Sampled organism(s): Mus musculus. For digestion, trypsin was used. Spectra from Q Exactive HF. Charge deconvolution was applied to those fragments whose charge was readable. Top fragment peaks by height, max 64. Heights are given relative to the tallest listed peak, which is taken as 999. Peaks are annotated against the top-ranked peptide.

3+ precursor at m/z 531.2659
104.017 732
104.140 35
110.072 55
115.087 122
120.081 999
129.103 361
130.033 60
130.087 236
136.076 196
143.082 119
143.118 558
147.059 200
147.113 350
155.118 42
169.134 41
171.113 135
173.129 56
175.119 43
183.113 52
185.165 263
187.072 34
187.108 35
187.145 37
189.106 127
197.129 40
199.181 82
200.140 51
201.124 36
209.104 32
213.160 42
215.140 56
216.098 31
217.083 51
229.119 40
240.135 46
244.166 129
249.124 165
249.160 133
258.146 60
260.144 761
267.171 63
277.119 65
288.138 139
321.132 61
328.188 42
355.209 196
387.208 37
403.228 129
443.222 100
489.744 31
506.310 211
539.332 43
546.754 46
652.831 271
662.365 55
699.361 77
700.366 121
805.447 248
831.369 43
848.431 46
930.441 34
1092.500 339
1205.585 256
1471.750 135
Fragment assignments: 147.11 is y1 +K; 662.37 is y5; 848.43 is y7 +AD; 1092.50 is y9 +DE; 546.75 is y9^2; 1205.59 is y10 +I; 652.83 is y11^2 +V; 288.14 is b2 +C(pam)L; 387.21 is b3 +V; 129.10 is y1-H2O; 130.09 is y1-NH3; 258.15 is y2-H2O; 700.37 is y12-H2O^2; 147.06 is a1; 260.14 is a2; 328.19 is internal VID
Possible peptides:
  C(pam)LVIDEADRMVEK: 0.70
Neutral mass: 1590.776 Da